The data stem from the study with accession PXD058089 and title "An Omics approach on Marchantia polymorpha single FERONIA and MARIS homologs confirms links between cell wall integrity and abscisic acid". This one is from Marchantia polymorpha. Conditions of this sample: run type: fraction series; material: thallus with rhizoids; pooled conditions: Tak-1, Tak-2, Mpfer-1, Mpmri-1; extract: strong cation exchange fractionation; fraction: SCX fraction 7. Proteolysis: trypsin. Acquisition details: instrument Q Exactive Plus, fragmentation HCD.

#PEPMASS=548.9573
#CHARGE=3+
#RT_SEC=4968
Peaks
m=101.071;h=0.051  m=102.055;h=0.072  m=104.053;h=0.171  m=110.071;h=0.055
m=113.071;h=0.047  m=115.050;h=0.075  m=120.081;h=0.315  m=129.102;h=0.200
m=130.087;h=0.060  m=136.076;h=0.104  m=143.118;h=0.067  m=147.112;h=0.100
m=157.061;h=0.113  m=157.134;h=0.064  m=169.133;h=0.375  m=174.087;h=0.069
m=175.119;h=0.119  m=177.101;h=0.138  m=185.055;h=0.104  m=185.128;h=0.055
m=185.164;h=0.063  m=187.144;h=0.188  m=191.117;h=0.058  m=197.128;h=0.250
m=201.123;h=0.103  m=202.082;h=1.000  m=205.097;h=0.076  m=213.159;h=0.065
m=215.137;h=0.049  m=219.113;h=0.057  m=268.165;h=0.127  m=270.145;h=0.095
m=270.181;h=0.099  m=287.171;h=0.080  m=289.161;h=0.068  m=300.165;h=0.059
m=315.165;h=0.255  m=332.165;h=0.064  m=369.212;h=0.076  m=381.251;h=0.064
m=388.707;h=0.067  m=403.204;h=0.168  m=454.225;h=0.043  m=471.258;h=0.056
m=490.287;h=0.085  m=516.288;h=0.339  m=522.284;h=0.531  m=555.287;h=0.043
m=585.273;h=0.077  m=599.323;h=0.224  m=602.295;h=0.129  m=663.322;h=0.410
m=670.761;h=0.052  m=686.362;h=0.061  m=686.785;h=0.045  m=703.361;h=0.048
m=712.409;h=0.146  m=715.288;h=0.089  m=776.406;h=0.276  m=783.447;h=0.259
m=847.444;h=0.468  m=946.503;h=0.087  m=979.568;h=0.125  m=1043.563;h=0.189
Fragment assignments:
- 175.119: y1
- 289.161: y2
- 403.204: y3
- 516.288: y4
- 663.322: y5
- 332.165: y5++
- 776.406: y6
- 388.707: y6++
- 847.444: y7
- 946.503: y8
- 1043.563: y9
- 522.284: y9++
- 202.082: b2
- 315.165: b3
- 471.258: b5
- 602.295: b6
- 599.323: y5-CH4SO
- 300.165: y5-CH4SO++
- 712.409: y6-CH4SO
- 783.447: y7-CH4SO
- 979.568: y9-CH4SO
- 490.287: y9-CH4SO++
- 185.055: b2-NH3
- 454.225: b5-NH3
- 585.273: b6-NH3
- 174.087: a2
- 287.171: a3
- 157.134: internal AL-CO
- 169.133: internal PV-CO
- 185.128: internal AL
- 185.164: internal IV-CO
- 197.128: internal PV
- 213.159: internal IV
- 268.165: internal PVA
- 270.181: internal IVG
- 381.251: internal PVAL
- 104.053: imm. M
Best candidate: SNIVGMPVALM[+15.9949]LNNR 99%
Share of listed intensity explained: 74%
Backbone bonds with an ion: 12 of 14
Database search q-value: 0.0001
Organism: Marchantia polymorpha
Neutral mass: 1643.850 Da